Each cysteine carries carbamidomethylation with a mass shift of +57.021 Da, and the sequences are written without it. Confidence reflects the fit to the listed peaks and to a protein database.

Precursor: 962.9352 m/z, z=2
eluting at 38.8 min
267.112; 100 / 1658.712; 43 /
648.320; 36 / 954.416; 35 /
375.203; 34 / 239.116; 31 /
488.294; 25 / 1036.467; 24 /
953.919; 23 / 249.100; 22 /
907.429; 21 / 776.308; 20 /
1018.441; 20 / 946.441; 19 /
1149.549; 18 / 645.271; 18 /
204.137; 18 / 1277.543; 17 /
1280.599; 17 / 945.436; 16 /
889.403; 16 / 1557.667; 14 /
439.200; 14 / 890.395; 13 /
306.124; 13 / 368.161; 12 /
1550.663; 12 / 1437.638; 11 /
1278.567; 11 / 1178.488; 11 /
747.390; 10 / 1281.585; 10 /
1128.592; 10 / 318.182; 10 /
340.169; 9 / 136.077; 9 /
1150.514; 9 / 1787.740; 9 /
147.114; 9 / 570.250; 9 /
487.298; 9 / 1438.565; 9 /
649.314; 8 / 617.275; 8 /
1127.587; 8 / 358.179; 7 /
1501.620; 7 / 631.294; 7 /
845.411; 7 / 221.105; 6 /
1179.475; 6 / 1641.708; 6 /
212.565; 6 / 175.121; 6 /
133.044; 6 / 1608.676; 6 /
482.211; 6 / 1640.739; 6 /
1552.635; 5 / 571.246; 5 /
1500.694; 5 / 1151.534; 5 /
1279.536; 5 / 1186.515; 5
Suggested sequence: HETGGYMLECVCLGNGK
Certainty: secure, 99%
Next best: none in contention
Mods: only the fixed ones
Formula: C79H125N23O27S3
Calculated monoisotopic mass: 1923.8277 Da
Explained intensity: 69%
Backbone bonds with an ion: 15 of 16
From protein: Fibronectin (FN1, P02751)
Location: 158-174
Measured neutral mass: 1923.856 Da
Peptide ends: one end was not made by the enzyme
Fragment matches:
* 133.044 = immonium C(cam)
* 136.077 = immonium Y
* 147.114 = y1+
* 204.137 = y2+
* 239.116 = a2+
* 249.100 = b2-H2O+
* 267.112 = b2+
* 318.182 = y3+
* 340.169 = a3+
* 358.179 = y4-NH3+
* 368.161 = b3+
* 375.203 = y4+
* 482.211 = b5+
* 488.294 = y5+
* 617.275 = a6+
* 631.294 = y6-NH3+
* 645.271 = b6+
* 648.320 = y6+
* 747.390 = y7+
* 776.308 = b7+
* 889.403 = b8+
* 890.395 = y8-NH3+
* 907.429 = y8+
* 953.919 = prec-H2O++
* 954.416 = prec-NH3++
* 1018.441 = b9+
* 1036.467 = y9+
* 1149.549 = y10+
* 1178.488 = b10+
* 1277.543 = b11+
* 1280.599 = y11+
* 1500.694 = y13+
* 1550.663 = b13+
* 1640.739 = y15-H2O+
* 1641.708 = y15-NH3+

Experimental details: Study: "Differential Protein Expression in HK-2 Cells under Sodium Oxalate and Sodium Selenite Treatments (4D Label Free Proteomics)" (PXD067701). Organism: Homo sapiens. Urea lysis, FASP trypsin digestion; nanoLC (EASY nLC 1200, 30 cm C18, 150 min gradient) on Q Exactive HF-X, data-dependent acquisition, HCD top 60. Sample details: strain: HK-2; material: cells. Protease for the digest: trypsin. Fragment ions were generated by HCD.